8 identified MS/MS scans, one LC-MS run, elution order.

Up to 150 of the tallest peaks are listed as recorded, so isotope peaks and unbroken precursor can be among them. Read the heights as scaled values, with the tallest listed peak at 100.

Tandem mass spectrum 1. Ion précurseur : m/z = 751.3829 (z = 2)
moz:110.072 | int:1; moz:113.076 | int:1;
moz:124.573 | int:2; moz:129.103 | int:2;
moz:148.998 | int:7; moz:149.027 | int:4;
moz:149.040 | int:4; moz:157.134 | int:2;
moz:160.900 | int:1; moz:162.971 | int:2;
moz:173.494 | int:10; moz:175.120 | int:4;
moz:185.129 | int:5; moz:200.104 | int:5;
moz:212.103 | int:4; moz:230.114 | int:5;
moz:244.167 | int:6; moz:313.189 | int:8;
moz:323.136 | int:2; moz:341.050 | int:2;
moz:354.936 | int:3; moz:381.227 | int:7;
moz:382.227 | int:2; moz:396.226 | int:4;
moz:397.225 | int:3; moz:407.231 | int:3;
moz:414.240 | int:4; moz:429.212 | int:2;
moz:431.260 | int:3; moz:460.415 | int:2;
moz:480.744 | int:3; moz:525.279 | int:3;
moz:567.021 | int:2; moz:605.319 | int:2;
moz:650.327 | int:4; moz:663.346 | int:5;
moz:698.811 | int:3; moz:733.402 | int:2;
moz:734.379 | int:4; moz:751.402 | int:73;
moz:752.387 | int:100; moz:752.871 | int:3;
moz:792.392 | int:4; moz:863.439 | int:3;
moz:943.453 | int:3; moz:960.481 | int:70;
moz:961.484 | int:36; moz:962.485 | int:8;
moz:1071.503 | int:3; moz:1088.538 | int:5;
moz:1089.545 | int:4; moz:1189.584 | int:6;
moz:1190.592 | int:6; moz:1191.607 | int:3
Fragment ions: 175.120 (y(1) +R), 663.346 (y(6)), 792.392 (y(7) +E), 960.481 (y(9) +PA), 480.744 (y(9)^2), 1088.538 (y(10) +Q), 1189.584 (y(11) +T), 185.129 (b(2) +IA), 313.189 (b(3) +Q), 414.240 (b(4) +T), 943.453 (y(9)-NH3), 1071.503 (y(10)-NH3), 650.327 (y(12)-H2O^2), 396.226 (b(4)-H2O), 157.134 (a(2)), 200.104 (internal AQ), 212.103 (internal QT-H2O), 230.114 (internal QT), 429.212 (internal AQTQ), 961.484 (y(9) 13C), 962.485 (y(9) 13C2), 1089.545 (y(10) 13C), 1190.592 (y(11) 13C)
Call: IAQTQPAESNSISR
Match confidence: confident
Molecular formula: C61H104N20O24
Explained intensity: 43%
Organism: Homo sapiens
Order taken from the database: I1-A2, P6-A7, S9-S13

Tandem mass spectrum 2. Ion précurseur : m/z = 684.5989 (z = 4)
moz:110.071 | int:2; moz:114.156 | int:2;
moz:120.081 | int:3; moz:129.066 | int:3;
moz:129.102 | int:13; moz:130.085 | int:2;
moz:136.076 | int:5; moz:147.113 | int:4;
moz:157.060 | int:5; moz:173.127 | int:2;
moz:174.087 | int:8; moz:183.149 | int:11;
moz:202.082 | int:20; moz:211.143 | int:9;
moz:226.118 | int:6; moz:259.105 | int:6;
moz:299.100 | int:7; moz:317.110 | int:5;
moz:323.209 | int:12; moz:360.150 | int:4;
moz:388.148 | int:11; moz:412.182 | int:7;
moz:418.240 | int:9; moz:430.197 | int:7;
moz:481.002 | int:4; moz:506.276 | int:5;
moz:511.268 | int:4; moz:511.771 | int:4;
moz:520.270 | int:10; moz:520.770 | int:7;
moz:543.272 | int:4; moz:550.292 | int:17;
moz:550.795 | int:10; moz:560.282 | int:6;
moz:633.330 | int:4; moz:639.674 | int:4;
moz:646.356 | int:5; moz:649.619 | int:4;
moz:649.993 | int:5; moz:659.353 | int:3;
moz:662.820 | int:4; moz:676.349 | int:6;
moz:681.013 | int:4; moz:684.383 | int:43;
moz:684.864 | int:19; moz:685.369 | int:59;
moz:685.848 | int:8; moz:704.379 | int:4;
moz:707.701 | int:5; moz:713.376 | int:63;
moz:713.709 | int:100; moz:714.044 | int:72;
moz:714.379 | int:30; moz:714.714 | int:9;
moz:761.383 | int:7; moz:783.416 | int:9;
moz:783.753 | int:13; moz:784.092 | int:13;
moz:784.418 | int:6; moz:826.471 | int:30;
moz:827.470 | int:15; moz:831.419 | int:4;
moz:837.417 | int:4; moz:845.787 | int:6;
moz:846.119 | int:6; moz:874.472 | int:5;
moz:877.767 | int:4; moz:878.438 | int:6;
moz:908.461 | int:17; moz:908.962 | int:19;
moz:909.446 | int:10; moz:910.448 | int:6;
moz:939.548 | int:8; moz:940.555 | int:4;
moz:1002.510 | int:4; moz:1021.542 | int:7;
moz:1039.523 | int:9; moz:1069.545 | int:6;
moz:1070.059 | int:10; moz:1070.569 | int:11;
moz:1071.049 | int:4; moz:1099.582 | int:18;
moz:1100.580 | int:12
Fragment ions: 418.240 (y(4)), 646.356 (y(6) +LD), 761.383 (y(7) +D), 874.472 (y(8) +L), 1002.510 (y(10) +GA), 1099.582 (y(11) +P), 550.292 (y(11)^2), 831.419 (y(17)^2), 908.461 (y(19)^2 +PG), 681.013 (y(21)^3 +PK), 1069.545 (y(22)^2 +P), 713.376 (y(22)^3), 783.416 (y(24)^3 +PL), 202.082 (b(2) +NS), 259.105 (b(3) +G), 388.148 (b(4) +E), 174.087 (a(2)), 360.150 (a(4)), 226.118 (internal PGA), 323.209 (internal PPK), 110.071 (immonium H), 550.795 (y(11)^2 13C), 713.709 (y(22)^3 13C), 714.044 (y(22)^3 13C2), 714.379 (y(22)^3 13C3), 783.753 (y(24)^3 13C), 784.092 (y(24)^3 13C2), 908.962 (y(19)^2 13C), 1100.580 (y(11) 13C)
Call: NSGEPLPPKPGPGSPSHPGALDLDGVSR
Match confidence: probable
Molecular formula: C118H187N35O40
Explained intensity: 53%
Organism: Homo sapiens
Order taken from the database: N1-S2, P5-L6, P8-K9, P10-G11, P12-H17, G19-A20, L23-D24, G25-R28

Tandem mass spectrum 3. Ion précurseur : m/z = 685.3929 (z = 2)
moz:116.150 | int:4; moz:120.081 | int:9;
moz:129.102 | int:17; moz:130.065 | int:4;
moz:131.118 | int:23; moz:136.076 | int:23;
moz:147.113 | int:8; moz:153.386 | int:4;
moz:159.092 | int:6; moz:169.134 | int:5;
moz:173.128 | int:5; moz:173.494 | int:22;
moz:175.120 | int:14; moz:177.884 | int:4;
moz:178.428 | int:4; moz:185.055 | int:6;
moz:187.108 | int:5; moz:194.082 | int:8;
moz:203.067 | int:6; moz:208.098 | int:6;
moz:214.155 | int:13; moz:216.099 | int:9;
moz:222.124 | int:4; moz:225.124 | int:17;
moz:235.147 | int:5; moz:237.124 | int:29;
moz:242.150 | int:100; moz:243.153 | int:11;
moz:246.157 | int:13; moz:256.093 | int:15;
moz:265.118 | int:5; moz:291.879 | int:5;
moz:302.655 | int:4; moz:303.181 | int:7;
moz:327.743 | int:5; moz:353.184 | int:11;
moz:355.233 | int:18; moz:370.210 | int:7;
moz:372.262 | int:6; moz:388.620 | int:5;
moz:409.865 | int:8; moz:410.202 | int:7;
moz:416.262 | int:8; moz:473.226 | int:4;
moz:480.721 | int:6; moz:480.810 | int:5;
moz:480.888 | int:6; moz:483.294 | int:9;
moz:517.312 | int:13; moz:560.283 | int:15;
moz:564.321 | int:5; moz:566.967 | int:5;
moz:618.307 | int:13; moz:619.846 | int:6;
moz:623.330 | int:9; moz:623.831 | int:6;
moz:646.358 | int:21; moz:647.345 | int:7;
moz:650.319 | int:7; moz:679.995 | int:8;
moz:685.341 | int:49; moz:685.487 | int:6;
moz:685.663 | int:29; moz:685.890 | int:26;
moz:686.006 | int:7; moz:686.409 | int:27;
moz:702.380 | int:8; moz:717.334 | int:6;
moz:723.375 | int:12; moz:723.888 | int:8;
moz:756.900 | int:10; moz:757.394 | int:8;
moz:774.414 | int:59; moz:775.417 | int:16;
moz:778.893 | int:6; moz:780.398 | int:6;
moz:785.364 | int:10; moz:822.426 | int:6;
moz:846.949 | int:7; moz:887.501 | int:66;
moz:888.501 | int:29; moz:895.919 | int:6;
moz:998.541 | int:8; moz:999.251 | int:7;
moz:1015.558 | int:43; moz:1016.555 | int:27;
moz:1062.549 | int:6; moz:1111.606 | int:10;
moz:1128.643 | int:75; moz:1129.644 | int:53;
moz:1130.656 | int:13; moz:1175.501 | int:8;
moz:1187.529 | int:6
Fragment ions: 175.120 (y(1) +R), 303.181 (y(2) +Q), 416.262 (y(3) +L), 517.312 (y(4) +T), 646.358 (y(5) +E), 774.414 (y(6) +Q), 887.501 (y(7) +I), 1015.558 (y(8) +Q), 1128.643 (y(9) +L), 242.150 (b(2) +IQ), 355.233 (b(3) +L), 483.294 (b(4) +Q), 998.541 (y(8)-NH3), 1111.606 (y(9)-NH3), 619.846 (y(10)-H2O^2), 225.124 (b(2)-NH3), 214.155 (a(2)), 370.210 (internal QLQ), 243.153 (b(2) 13C), 775.417 (y(6) 13C), 888.501 (y(7) 13C), 1016.555 (y(8) 13C), 1129.644 (y(9) 13C), 1130.656 (y(9) 13C2)
Call: IQLQIQETLQR
Match confidence: confident
Molecular formula: C59H104N18O19
Explained intensity: 49%
Organism: Homo sapiens
Order taken from the database: I1-Q2

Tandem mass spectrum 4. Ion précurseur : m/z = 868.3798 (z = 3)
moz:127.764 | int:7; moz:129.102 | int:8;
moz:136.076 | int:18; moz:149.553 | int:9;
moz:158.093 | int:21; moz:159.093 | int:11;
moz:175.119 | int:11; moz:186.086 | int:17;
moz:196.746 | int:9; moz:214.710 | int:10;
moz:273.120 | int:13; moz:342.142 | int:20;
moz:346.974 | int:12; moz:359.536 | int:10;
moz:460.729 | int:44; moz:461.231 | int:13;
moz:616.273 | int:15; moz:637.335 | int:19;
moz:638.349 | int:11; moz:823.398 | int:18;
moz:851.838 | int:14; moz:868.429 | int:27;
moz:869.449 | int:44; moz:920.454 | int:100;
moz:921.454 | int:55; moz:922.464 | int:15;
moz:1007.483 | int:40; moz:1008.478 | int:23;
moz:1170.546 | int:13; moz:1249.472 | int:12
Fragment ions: 637.335 (y(6)), 823.398 (y(8) +GE), 920.454 (y(9) +P), 460.729 (y(9)^2), 1007.483 (y(10) +S), 1170.546 (y(11) +Y), 186.086 (b(2) +NA), 273.120 (b(3) +S), 129.102 (y(1)-H2O), 342.142 (b(4)-H2O), 158.093 (a(2)), 616.273 (internal PGEGFQ), 136.076 (immonium Y), 159.093 (immonium W), 461.231 (y(9)^2 13C), 921.454 (y(9) 13C), 922.464 (y(9) 13C2), 1008.478 (y(10) 13C)
Call: NASSVSQDSWEQNYSPGEGFQSAK
Match confidence: probable
Molecular formula: C110H159N31O43
Explained intensity: 73%
Organism: Homo sapiens
Order taken from the database: N1-A2, S4-N13, G17-E18, G19-K24

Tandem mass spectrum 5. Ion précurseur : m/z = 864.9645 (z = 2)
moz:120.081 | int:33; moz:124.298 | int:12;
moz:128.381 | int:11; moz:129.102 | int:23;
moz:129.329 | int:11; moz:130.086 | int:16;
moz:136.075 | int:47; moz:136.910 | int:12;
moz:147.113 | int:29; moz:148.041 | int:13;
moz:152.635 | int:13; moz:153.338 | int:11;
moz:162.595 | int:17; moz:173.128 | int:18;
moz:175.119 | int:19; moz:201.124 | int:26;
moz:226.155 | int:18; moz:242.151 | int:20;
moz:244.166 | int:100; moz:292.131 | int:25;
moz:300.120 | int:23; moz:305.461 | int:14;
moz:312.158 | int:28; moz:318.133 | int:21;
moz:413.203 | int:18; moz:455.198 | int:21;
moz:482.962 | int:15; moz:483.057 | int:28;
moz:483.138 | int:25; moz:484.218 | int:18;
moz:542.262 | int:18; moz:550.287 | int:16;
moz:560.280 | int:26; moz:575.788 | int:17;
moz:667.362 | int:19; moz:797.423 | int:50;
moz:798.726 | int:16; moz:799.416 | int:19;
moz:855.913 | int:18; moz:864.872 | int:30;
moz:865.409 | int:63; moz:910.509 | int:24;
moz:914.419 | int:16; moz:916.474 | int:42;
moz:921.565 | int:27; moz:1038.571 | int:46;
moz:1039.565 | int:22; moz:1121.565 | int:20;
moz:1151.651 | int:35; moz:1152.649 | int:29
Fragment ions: 147.113 (y(1) +K), 244.166 (y(2) +P), 797.423 (y(6)), 910.509 (y(7) +I), 1038.571 (y(8) +Q), 1151.651 (y(9) +L), 201.124 (b(2) +LS), 129.102 (y(1)-H2O), 130.086 (y(1)-NH3), 226.155 (y(2)-H2O), 799.416 (y(13)-H2O^2), 312.158 (b(3)-H2O), 413.203 (b(4)-H2O), 560.280 (b(5)-H2O), 173.128 (a(2)), 242.151 (internal LQ), 292.131 (internal YQ), 300.120 (internal SET-H2O), 318.133 (internal SET), 455.198 (internal YQY), 120.081 (immonium F), 136.075 (immonium Y), 1039.565 (y(8) 13C), 1152.649 (y(9) 13C)
Call: LSETFLQIYQYVPK
Match confidence: confident
Molecular formula: C83H125N17O23
Explained intensity: 58%
Organism: Homo sapiens
Order taken from the database: L1-S2, E3-F5, Y9-V12

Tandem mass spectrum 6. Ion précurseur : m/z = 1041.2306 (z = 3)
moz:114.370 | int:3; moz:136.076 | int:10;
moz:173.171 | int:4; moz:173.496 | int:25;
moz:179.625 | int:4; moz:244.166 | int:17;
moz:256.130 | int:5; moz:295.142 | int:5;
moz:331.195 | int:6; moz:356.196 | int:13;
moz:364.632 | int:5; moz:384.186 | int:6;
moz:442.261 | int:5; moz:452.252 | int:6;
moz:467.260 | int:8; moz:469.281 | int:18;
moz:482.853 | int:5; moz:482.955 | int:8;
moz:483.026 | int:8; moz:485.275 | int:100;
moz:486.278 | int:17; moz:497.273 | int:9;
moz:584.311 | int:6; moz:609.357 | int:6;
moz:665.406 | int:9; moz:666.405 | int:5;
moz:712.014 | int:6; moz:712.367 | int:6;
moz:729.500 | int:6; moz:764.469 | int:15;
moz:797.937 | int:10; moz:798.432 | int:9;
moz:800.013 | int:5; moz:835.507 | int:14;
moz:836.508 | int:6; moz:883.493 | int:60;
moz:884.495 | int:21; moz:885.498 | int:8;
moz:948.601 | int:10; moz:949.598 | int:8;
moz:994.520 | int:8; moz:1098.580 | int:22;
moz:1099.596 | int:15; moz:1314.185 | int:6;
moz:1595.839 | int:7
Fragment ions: 244.166 (y(2) +PK), 331.195 (y(3) +S), 485.275 (y(5) +PG), 883.493 (y(9)), 1098.580 (y(11) +SQ), 797.937 (y(17)^2), 356.196 (b(4)), 469.281 (b(5) +L), 665.406 (b(7) +PV), 764.469 (b(8) +V), 835.507 (b(9) +A), 948.601 (b(10) +I), 467.260 (y(5)-H2O), 994.520 (y(10)-NH3), 497.273 (y(10)-H2O^2), 452.252 (b(5)-NH3), 256.130 (internal PAS), 136.076 (immonium Y), 486.278 (y(5) 13C), 666.405 (b(7) 13C), 798.432 (y(17)^2 13C), 836.508 (b(9) 13C), 884.495 (y(9) 13C), 885.498 (y(9) 13C2), 949.598 (b(10) 13C)
Call: LGGQLPVVAISLSEYPASGALSQPTSIPGSPK
Match confidence: probable
Molecular formula: C140H229N35O45
Explained intensity: 75%
Organism: Homo sapiens
Order taken from the database: L1-Q4, P6-V7, S11-Y15, P16-L21, S22-Q23, P24-I27, P28-G29, P31-K32

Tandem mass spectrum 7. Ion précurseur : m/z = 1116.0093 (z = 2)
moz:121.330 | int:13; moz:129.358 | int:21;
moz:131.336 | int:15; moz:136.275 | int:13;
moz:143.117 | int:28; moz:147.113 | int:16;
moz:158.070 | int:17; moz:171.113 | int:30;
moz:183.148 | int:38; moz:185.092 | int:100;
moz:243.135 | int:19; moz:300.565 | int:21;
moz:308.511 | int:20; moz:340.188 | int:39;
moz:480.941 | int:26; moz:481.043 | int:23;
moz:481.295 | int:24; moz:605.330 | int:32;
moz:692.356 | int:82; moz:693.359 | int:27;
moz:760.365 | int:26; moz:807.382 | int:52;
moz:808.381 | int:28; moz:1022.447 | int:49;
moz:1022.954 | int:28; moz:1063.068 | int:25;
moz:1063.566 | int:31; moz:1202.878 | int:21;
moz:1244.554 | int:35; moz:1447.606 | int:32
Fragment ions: 605.330 (y(4)), 692.356 (y(5) +S), 807.382 (y(6) +D), 1244.554 (y(9) +C(+58.01)YL), 171.113 (b(2) +GL), 1022.447 (y(16)-NH3^2), 143.117 (a(2)), 340.188 (internal PLE), 693.359 (y(5) 13C), 808.381 (y(6) 13C), 1022.954 (y(16)-NH3^2 13C)
Call: GLQPLEFSDC(+58.01)YLDSPWFR
Match confidence: probable
Molecular formula: C103H143N23O31S
Explained intensity: 46%
Organism: Homo sapiens
Order taken from the database: G1-L2, Q3-D9, C10-L12, P15-R18

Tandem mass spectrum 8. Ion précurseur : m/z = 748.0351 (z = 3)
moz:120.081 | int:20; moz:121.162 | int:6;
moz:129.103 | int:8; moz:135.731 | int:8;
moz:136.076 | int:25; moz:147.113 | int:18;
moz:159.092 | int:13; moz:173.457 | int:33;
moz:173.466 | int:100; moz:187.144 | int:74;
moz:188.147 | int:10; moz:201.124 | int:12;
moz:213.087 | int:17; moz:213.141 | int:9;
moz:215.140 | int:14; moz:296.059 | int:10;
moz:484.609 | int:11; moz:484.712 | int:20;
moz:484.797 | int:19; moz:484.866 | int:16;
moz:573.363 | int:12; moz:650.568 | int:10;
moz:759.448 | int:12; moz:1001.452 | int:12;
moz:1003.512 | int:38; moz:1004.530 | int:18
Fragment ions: 147.113 (y(1) +K), 573.363 (y(5)), 759.448 (y(6) +W), 1003.512 (y(8) +DE), 215.140 (b(2) +TI), 129.103 (y(1)-H2O), 187.144 (a(2)), 201.124 (internal TV), 213.087 (internal PD), 120.081 (immonium F), 136.076 (immonium Y), 159.092 (immonium W), 188.147 (a(2) 13C)
Call: TIPDYTSFNTVDEWLEAIK
Match confidence: probable
Molecular formula: C103H152N22O34
Explained intensity: 50%
Organism: Homo sapiens
Order taken from the database: T1-I2, P3-V11, D12-E13, L15-I18

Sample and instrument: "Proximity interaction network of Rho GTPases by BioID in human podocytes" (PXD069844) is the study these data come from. Source species: Homo sapiens. Experimental condition: material: immortalized podocytes, streptavidin pulldown; treatment: BioID bait Rac1; genotype: nucleotide-free mutant. Digestion: trypsin. Spectrometer: Orbitrap Fusion.